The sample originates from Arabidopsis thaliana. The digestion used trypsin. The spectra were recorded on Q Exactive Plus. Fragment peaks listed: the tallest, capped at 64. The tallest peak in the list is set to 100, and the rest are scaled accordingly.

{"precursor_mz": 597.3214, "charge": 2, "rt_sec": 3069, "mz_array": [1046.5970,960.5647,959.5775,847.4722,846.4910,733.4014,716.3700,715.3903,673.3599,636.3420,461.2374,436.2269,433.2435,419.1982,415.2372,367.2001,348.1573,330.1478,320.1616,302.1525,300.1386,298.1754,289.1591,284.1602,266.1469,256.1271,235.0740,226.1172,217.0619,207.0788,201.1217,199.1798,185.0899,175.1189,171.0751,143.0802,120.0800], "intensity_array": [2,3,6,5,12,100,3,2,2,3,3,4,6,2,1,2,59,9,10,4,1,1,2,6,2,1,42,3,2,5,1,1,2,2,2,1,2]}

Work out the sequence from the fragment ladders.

For precursor m/z 597.3214 and charge 2+: neutral mass 1192.628 Da.

Start at 19.018 (water plus a proton) and follow the y series from the C-terminus:
y1 175.1189: +156.1011 = R
y ion 289.1591: +114.0402 = tentatively N, or G + G
y ion 436.2269: +147.0678 = F
y ion 636.3420: +200.1151 = possibly L/I + S, or T + V
y ion 733.4014: +97.0594 = P
y ion 846.4910: +113.0896 = L/I
y ion 959.5775: +113.0865 = L/I
y ion 1046.5970: +87.0195 = S
From the last y ion to the whole peptide (MH+): 147.04 = M(+15.99)

We read the b series from the N-terminus, starting from a proton (1.007):
b2 235.0740: +234.0667 = possibly M(+15.99) + S
b3 348.1573: +113.0833 = L/I
b4 461.2374: +113.0801 = L/I

What the steps support is M[Oxidation]SLLP[200.1151 Da]F[114.0402 Da]R; they leave the rest open. L = Leu or Ile.

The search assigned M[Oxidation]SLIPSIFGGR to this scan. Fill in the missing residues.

SI weighs 200.116, for the gap of 200.1151.
GG weighs 114.043, for the gap of 114.0402.
Total: 1192.627 Da calculated, 1192.628 Da from the precursor.

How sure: 99%
Annotated peaks: 120.0800 (imm. F), 171.0751 (b2-CH4SO), 175.1189 (y1), 185.0899 (int. PS), 201.1217 (int. SL), 207.0788 (a2), 217.0619 (b2-H2O), 235.0740 (b2), 284.1602 (b3-CH4SO), 289.1591 (y3), 298.1754 (int. IPS), 320.1616 (a3), 330.1478 (b3-H2O), 348.1573 (b3), 367.2001 (y7++), 415.2372 (y8-NH3++), 419.1982 (y4-NH3), 433.2435 (a4), 436.2269 (y4), 461.2374 (b4), 636.3420 (y6), 715.3903 (y7-H2O), 716.3700 (y7-NH3), 733.4014 (y7), 846.4910 (y8), 959.5775 (y9), 1046.5970 (y10)